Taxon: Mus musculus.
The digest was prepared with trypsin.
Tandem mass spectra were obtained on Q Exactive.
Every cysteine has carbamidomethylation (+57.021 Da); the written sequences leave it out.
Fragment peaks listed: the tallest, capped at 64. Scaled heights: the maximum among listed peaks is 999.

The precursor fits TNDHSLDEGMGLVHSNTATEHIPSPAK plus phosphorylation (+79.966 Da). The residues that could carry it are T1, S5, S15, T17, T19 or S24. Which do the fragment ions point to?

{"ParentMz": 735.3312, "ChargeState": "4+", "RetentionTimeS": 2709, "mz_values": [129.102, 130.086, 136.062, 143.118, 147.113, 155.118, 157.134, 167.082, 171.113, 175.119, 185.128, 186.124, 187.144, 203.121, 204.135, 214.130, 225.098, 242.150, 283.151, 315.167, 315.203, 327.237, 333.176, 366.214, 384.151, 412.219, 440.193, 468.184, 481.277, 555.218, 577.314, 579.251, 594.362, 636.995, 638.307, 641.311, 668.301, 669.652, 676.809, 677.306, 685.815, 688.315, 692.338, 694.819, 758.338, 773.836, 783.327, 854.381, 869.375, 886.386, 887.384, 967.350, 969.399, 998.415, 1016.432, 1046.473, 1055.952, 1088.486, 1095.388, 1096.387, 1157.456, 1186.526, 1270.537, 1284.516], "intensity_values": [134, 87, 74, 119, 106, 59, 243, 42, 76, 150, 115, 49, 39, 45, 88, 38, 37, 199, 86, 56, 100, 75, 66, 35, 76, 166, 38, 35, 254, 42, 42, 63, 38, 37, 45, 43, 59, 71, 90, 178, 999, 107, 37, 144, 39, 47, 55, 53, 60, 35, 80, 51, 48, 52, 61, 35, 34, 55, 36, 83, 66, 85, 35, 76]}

The residue carrying it is S24: TNDHSLDEGMGLVHSNTATEHIPS[Phospho]PAK. For y5 at 579.251 and y6 at 692.338, S24 gives a match and placement on T19 gives none. y5 at 579.251 and y6 at 692.338 will fit S24 but will not fit T17. Putting the modification on S24 matches y5 at 579.251, y6 at 692.338 and b16^2+ at 854.381; putting it on S15 does not.

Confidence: very strong, 99%
Annotation:
ion	m/z
y5-H3PO4	481.277
y1-H2O	129.102
y1	147.113
y3	315.203
y1-NH3	130.086
b11	1157.456
y5	579.251
b6	668.301
b7	783.327
b16^2+	854.381
b9	969.399
b5	555.218
y6-H3PO4	594.362
y6	692.338
b12	1270.537
b4	468.184
y7-H3PO4^2+	366.214